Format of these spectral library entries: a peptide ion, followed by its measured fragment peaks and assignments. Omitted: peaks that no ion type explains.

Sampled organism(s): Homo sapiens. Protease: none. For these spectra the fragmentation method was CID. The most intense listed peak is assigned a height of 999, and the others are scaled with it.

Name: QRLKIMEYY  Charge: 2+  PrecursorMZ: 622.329
613.3225,999 [prec-H2O 2+]
613.8145,862 [prec-NH3 2+]
531.7941,435 [b8 2+]
522.7906,325 [b8-H2O 2+]
899.5166,311 [b7]
523.2838,304 [b8-NH3 2+]
345.1463,188 [y2]
770.4655,160 [b6]
639.4294,124 [b5]
285.1688,97 [b2]
526.3434,91 [b4]
Match probability: 0.99

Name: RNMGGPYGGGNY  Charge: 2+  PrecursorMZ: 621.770
776.3541,999 [b7]
613.2545,763 [prec-NH3 2+]
531.2328,686 [b11 2+]
467.1900,405 [y5]
833.3744,368 [b8]
612.7588,365 [prec-H2O 2+]
516.2358,356 [b5]
402.1897,278 [b3]
947.4113,270 [b10]
890.4023,237 [b9]
727.3030,215 [y7]
459.2159,203 [b4]
522.7234,192 [b11-NH3 2+]
450.1691,182 [y5-NH3]
784.3156,161 [y8]
Match probability: 0.99

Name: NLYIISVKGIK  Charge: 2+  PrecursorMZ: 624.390
391.1982,999 [b3]
744.4978,977 [y7]
857.5832,885 [y8]
1020.6463,797 [y9]
510.8270,719 [y9 2+]
615.8834,411 [prec-NH3 2+]
504.2833,259 [b4]
631.4135,244 [y6]
567.3718,141 [y10 2+]
200.1395,130 [a2]
1101.6792,104 [b10]
228.1323,103 [b2]
544.3844,97 [y5]
317.2187,82 [y3]
445.3155,74 [y4]
374.1736,70 [b3-NH3]
600.3376,59 [b5-NH3]
373.1872,55 [b3-H2O]
Match probability: 0.99

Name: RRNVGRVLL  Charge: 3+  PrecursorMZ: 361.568
467.7887,999 [b8-NH3 2+]
411.2472,885 [b7-NH3 2+]
355.8931,342 [prec-NH3 3+]
214.1298,169 [b3 2+]
557.3765,153 [y5]
157.1081,115 [b2 2+]
410.2260,102 [b3-NH3]
656.4432,85 [y6]
355.5658,72 [prec-H2O 3+]
132.1026,60 [y1]
Match probability: 0.99